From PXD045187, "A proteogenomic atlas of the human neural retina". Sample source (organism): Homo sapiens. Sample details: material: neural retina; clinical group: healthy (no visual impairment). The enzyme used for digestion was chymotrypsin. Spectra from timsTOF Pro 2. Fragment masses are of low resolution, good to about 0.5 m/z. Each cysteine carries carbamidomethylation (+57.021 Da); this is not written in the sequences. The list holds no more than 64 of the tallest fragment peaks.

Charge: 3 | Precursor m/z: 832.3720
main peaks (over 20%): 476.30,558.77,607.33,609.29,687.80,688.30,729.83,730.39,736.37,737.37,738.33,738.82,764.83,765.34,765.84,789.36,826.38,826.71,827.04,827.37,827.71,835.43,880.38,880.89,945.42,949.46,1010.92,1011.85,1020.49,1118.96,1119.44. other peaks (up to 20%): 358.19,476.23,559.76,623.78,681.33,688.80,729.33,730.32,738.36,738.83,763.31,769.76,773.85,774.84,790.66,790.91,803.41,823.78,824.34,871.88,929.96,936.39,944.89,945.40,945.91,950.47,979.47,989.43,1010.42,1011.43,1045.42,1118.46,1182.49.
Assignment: SGERAVEEEEEETANVEMSEKL
Posterior probability: 0.99
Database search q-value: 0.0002; From protein: Microtubule-associated protein 1A (MAP1A, P78559)
Annotated peaks: precursor-H2O 3+ at 826.71, y_4 at 476.30, y_7 at 835.43, y_6 at 736.37, b_12 2+ at 687.80, b_13 2+ at 738.33, y_6 13C at 737.37, b_10 2+ at 558.77, y_5 at 607.33, b_20 2+ at 1118.96, b_16 2+ at 880.38, y_9 at 1020.49, y_8 at 949.46, b_14-H2O 2+ at 764.83, b_18 2+ at 1010.92, b_17 2+ at 945.40, b_21 2+ at 1182.49, b_7 at 729.33, b_14 2+ at 773.85, y_8 13C at 950.47